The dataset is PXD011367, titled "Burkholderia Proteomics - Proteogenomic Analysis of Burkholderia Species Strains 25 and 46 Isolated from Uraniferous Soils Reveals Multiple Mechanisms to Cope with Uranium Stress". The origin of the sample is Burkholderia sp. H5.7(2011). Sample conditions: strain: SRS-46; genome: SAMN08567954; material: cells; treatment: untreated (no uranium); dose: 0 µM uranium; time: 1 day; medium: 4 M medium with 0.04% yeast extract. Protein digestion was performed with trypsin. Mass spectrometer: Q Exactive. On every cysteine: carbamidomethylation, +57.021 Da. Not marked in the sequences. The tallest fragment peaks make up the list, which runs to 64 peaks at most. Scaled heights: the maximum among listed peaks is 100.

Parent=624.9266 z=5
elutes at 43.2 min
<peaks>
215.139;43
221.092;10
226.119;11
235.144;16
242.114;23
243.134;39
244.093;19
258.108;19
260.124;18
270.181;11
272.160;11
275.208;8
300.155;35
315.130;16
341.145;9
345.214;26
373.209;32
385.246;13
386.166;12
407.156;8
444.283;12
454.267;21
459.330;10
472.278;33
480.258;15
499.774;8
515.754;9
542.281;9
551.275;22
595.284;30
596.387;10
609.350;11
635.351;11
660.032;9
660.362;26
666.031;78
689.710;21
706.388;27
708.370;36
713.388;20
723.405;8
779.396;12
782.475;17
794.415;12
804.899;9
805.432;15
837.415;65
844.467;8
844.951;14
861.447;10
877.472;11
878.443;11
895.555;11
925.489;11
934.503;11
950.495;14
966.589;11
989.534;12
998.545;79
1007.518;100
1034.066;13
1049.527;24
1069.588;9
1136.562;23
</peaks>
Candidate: no peptide assigned
Precursor neutral mass: 3119.597 Da